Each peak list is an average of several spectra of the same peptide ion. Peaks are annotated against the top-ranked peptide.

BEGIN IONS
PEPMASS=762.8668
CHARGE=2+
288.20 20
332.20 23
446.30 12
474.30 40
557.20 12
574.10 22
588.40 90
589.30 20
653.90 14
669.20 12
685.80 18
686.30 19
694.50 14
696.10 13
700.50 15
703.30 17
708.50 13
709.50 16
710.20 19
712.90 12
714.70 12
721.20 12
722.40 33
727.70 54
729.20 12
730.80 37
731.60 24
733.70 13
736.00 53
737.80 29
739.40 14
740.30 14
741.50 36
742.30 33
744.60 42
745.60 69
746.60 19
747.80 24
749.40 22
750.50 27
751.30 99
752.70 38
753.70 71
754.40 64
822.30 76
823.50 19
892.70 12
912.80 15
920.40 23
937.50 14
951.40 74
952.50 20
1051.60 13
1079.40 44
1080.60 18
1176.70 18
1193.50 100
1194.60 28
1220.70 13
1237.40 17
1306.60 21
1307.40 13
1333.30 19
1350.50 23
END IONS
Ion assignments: 288.20: y2 | 332.20: b3 | 474.30: y3 | 557.20: b5-17 | 574.10: b5 | 588.40: y4 | 589.30: y4 isotope | 653.90: y10(2+) | 686.30: b6-17 | 703.30: b6 | 751.30: y5 | 753.70: precursor-18(2+) | 822.30: y6 | 920.40: b8-17 | 951.40: y7 | 952.50: y7 isotope | 1079.40: y8 | 1080.60: y8 isotope | 1193.50: y9 | 1194.60: y9 isotope | 1237.40: b10 | 1306.60: y10 | 1307.40: y10 isotope | 1350.50: b11
Likeliest peptide: M[Oxidation]ALNQEAYNWLR [very high, 99%]
Elemental formula: C67H101N19O20S
Calculated mass: 1523.7191 Da
Backbone bonds with an ion: 10 of 11
Organism: Schizosaccharomyces pombe
Residues the ladder does not order: M1-A2

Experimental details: This one is from Schizosaccharomyces pombe. How were the ions fragmented? By CID. Expect fragment mass errors of up to 0.5 m/z.